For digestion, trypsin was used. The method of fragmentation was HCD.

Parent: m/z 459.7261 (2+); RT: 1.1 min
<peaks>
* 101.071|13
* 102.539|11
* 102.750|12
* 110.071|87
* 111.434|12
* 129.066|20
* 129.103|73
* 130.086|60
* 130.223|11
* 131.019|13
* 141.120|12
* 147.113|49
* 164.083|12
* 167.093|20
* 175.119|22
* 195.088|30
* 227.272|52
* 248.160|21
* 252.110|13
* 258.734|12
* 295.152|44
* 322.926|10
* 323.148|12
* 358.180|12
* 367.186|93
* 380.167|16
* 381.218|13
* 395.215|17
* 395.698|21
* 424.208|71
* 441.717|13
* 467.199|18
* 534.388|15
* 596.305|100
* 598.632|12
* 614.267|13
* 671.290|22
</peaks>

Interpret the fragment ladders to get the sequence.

Converting the precursor at m/z 459.7261 (2+) to neutral mass gives 917.438 Da.

Reading from the C-terminal end, the y series starts at water plus a proton (19.018):
y1 147.113: +128.095 = K
y2 248.160: +101.047 = T
y? 596.305: +348.145 = unidentified residues
Spacing between the final y ion and MH+: 322.14 = unidentified residues

b ions read from the N-terminal end; the starting point is a proton (1.007):
b? 129.066: +128.059 = possibly Q, or A + G
b? 323.148: +194.082 = possibly G + H
b? 380.167: +57.019 = G
b? 467.199: +87.032 = S
b? 614.267: +147.068 = F
b? 671.290: +57.023 = G
Between the last b ion and the whole peptide (MH+ - H2O): 229.14 = possibly K + T

That gives <128.059><194.082>GSFGTK; these steps do not settle the rest.

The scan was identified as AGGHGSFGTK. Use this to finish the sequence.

AG weighs 128.059, for the gap of 128.059.
GH weighs 194.080, for the gap of 194.082.
Peptide mass: 917.436 Da (calculated).

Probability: 99%
Assigned peaks: 596.305 y6 | 367.186 y7++ | 110.071 imm(H) | 129.103 y1-H2O | 424.208 y9++ | 130.086 y1-NH3 | 147.113 y1 | 295.152 a4 | 195.088 internal GH | 671.290 b8 | 248.160 y2 | 395.698 y8++ | 167.093 internal GH-CO | 129.066 b2 | 467.199 b6 | 380.167 b5 | 252.110 internal GGH | 614.267 b7 | 101.071 a2 | 323.148 b4 | 358.180 y7-H2O++